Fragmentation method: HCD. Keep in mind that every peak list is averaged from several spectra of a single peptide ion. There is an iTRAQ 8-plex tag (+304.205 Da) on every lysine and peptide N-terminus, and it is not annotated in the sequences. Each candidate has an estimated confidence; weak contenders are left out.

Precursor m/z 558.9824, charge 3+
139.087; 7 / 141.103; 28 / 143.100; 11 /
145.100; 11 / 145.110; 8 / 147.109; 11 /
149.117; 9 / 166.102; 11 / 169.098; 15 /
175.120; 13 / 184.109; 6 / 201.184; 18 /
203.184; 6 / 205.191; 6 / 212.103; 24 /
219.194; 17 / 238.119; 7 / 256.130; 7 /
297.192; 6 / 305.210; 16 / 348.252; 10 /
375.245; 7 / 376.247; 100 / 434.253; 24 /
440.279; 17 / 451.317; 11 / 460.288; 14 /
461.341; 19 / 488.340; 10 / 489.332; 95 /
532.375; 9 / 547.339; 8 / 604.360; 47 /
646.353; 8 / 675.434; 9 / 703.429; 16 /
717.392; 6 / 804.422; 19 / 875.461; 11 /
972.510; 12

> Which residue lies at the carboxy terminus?
R, arginine.

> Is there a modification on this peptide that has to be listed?
None to report.

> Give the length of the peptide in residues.
14 amino acid residues.

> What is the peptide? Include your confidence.
ELGVPASAADITAR, confident, 99%

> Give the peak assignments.
* 175.120 = y1
* 460.288 = y4
* 646.353 = y6
* 717.392 = y7
* 804.422 = y8
* 875.461 = y9
* 972.510 = y10
* 434.253 = b1
* 547.339 = b2
* 604.360 = b3
* 703.429 = b4
* 675.434 = a4
* 238.119 = internal PAS-H2O
* 256.130 = internal PAS
* 305.210 = whole tag

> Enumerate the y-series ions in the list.
y1, y4, y6, y7, y8, y9 and y10.

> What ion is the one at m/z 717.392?
Assignment for m/z 717.392: y7, i.e. the last 7 residues (AADITAR), charge 1+.

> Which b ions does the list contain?
b1, b2, b3 and b4.